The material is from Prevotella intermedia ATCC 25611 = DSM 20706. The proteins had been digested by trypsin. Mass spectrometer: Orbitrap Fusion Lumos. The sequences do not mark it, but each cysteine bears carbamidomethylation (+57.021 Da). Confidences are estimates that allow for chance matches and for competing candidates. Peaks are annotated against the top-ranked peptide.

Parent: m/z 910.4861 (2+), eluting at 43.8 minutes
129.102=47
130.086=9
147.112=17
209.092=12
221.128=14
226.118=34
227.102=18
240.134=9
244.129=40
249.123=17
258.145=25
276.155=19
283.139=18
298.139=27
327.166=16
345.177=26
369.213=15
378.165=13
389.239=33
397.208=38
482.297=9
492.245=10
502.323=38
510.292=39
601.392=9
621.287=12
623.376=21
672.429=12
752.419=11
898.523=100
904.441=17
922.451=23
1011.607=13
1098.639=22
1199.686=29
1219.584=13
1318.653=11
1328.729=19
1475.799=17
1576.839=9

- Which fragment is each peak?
  147.112 y_1, 276.155 y_2, 389.239 y_3, 502.323 y_4, 601.392 y_5, 672.429 y_6, 898.523 y_8, 1011.607 y_9, 1098.639 y_10, 1199.686 y_11, 1328.729 y_12, 1475.799 y_13, 1576.839 y_14, 244.129 b_2, 345.177 b_3, 492.245 b_4, 621.287 b_5, 922.451 b_8, 1219.584 b_11, 1318.653 b_12, 129.102 y_1-H2O, 130.086 y_1-NH3, 258.145 y_2-H2O, 226.118 b_2-H2O, 227.102 b_2-NH3, 327.166 b_3-H2O, 904.441 b_8-H2O, 221.128 internal TF-CO, 249.123 internal TF, 298.139 internal PEA, 378.165 internal TFE, 397.208 internal PEAV, 510.292 internal PEAVI, 623.376 internal PEAVIL

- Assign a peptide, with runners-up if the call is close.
  DKTFETSIPEAVILEK
P(correct): 0.99

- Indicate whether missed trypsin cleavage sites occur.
  1, located after K2.

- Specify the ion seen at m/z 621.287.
  You are looking at b_5 at m/z 621.287, which corresponds to the first 5 residues (DKTFE), charge 1+.

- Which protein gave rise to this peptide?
  Hypoxanthine phosphoribosyltransferase (hpt, A0A0S3UIY6), residues 8 to 23; number of other genes with the same peptide: 1.

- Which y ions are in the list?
  y1, y2, y3, y4, y5, y6, y8, y9, y10, y11, y12, y13 and y14.